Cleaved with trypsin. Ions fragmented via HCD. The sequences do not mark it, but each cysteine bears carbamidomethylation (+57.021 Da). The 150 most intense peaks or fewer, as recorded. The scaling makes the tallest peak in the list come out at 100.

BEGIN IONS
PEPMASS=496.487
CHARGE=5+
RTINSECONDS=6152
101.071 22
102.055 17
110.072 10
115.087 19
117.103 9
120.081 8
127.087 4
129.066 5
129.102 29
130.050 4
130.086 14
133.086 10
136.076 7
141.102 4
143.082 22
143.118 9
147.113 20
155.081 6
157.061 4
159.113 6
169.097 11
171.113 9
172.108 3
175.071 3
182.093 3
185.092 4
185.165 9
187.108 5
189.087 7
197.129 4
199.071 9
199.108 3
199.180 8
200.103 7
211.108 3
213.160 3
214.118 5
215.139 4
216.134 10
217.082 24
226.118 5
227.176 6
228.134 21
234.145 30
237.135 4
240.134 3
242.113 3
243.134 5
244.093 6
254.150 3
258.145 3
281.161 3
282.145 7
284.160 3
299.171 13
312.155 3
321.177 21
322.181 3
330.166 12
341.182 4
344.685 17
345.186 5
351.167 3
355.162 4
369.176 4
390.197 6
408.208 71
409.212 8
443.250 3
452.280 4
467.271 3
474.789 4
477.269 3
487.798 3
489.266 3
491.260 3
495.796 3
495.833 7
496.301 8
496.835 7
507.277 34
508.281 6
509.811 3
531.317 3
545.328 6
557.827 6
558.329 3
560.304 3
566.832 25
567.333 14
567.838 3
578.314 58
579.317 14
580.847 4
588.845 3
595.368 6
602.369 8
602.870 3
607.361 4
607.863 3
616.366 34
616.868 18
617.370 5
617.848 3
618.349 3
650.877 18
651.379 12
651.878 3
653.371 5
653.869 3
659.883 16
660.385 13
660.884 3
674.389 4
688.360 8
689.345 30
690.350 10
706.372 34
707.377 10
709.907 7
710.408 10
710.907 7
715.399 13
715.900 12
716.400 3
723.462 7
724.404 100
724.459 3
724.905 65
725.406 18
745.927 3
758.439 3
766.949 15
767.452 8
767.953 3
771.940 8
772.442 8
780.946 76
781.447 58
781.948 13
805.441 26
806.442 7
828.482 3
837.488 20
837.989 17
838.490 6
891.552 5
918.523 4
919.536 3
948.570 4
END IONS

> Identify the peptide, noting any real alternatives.
1) AAAPRKKPAGPSVSELIVQAVSSSK: 0.99

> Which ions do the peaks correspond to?
101.071 [imm(Q)], 102.055 [imm(E)], 115.087 [a2], 127.087 [int GP-CO], 129.066 [int AG], 129.102 [y1-H2O], 130.086 [y1-NH3], 141.102 [int AP-CO], 143.082 [b2], 143.118 [int AV-CO], 147.113 [y1], 155.081 [int GP], 157.061 [int SS-H2O], 159.113 [int SV-CO], 169.097 [int AP], 171.113 [int AV], 172.108 [int QA-CO], 175.071 [int SS], 185.092 [int PS], 185.165 [int IV-CO], 187.108 [int SV], 189.087 [int SE-CO], 199.071 [int SE-H2O], 199.180 [int LI-CO], 200.103 [int QA], 213.160 [int IV], 214.118 [b3], 215.139 [int EL-CO], 216.134 [y2-H2O], 217.082 [int SE], 226.118 [int PAG], 227.176 [int LI], 228.134 [int VQ], 234.145 [y2], 240.134 [int AAP], 242.113 [int GPS], 243.134 [int EL], 258.145 [int AVS], 284.160 [int PSV], 299.171 [int VQA], 312.155 [int SEL-H2O], 321.177 [y3], 322.181 [y3+i], 330.166 [int SEL], 341.182 [int GPSV], 344.685 [y7-H2O²⁺], 345.186 [y7-H2O²⁺+i], 390.197 [y4-H2O], 408.208 [y4], 409.212 [y4+i], 443.250 [int SELI], 467.271 [b5], 474.789 [b10²⁺], 489.266 [y5-H2O], 507.277 [y5], 508.281 [y5+i], 557.827 [b12-H2O²⁺], 558.329 [b12-H2O²⁺+i], 560.304 [y6-H2O], 566.832 [b12²⁺], 567.333 [b12²⁺+i], 567.838 [b12²⁺+2i], 578.314 [y6], 579.317 [y6+i], 595.368 [b6], 607.361 [b13-H2O²⁺], 607.863 [b13-H2O²⁺+i], 616.366 [b13²⁺], 616.868 [b13²⁺+i], 617.370 [b13²⁺+2i], 650.877 [b14-H2O²⁺], 651.379 [b14-H2O²⁺+i], 651.878 [b14-H2O²⁺+2i], 659.883 [b14²⁺], 660.385 [b14²⁺+i], 660.884 [b14²⁺+2i], 688.360 [y7-H2O], 689.345 [y7-NH3], 690.350 [y7-NH3+i], 706.372 [y7], 707.377 [y7+i], 715.399 [b15-H2O²⁺], 715.900 [b15-H2O²⁺+i], 716.400 [b15-H2O²⁺+2i], 723.462 [b7], 724.404 [b15²⁺], 724.459 [b7+i], 724.905 [b15²⁺+i], 725.406 [b15²⁺+2i], 771.940 [b16-H2O²⁺], 772.442 [b16-H2O²⁺+i], 780.946 [b16²⁺], 781.447 [b16²⁺+i], 781.948 [b16²⁺+2i], 805.441 [y8], 806.442 [y8+i], 828.482 [b17-H2O²⁺], 837.488 [b17²⁺], 837.989 [b17²⁺+i], 838.490 [b17²⁺+2i], 891.552 [b9], 918.523 [y9], 948.570 [b10]

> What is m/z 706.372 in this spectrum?
m/z 706.372: y7, the last 7 residues (QAVSSSK), charge 1+.